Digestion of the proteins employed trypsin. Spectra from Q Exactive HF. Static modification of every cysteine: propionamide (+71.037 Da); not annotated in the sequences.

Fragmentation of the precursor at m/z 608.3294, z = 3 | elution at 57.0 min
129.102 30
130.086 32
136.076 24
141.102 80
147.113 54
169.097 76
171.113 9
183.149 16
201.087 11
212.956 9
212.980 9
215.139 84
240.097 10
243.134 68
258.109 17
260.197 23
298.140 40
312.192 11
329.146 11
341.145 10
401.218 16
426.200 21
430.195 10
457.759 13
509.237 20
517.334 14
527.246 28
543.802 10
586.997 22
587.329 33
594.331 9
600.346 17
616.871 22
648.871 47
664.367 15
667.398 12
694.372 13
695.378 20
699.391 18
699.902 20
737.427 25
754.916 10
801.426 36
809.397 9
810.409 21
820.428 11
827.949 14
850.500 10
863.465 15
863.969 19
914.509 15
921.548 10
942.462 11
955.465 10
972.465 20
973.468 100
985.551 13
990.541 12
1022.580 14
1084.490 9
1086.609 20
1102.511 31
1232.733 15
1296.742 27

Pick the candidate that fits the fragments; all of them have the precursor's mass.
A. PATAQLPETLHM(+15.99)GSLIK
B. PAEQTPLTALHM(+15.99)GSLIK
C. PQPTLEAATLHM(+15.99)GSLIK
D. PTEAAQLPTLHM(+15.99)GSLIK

The peptide is PAEQTPLTALHM(+15.99)GSLIK (B).

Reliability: 99%
Peaks accounted for: y_1-H2O at 129.102 | y_1-NH3 at 130.086 | a_2 at 141.102 | y_1 at 147.113 | b_2 at 169.097 | int AE at 201.087 | int LT at 215.139 | int EQ-H2O at 240.097 | int EQ at 258.109 | y_2 at 260.197 | b_3 at 298.140 | int TPL at 312.192 | int AEQ at 329.146 | y_7^2 at 401.218 | b_4 at 426.200 | int AEQT at 430.195 | y_8^2 at 457.759 | b_5-H2O at 509.237 | y_5 at 517.334 | b_5 at 527.246 | y_10^2 at 543.802 | prec-CH4SO^3 at 586.997 | prec-CH4SO^3+i at 587.329 | y_11^2 at 600.346 | y_12-CH4SO^2 at 616.871 | y_12^2 at 648.871 | y_6 at 664.367 | y_13-CH4SO^2 at 667.398 | y_13^2 at 699.391 | y_7-CH4SO at 737.427 | y_14-NH3^2 at 754.916 | y_7 at 801.426 | b_8-H2O at 820.428 | y_15^2 at 827.949 | y_16^2 at 863.465 | y_16^2+i at 863.969 | y_8 at 914.509 | y_9-CH4SO at 921.548 | y_9 at 985.551 | y_10 at 1086.609 | y_12-CH4SO at 1232.733 | y_12 at 1296.742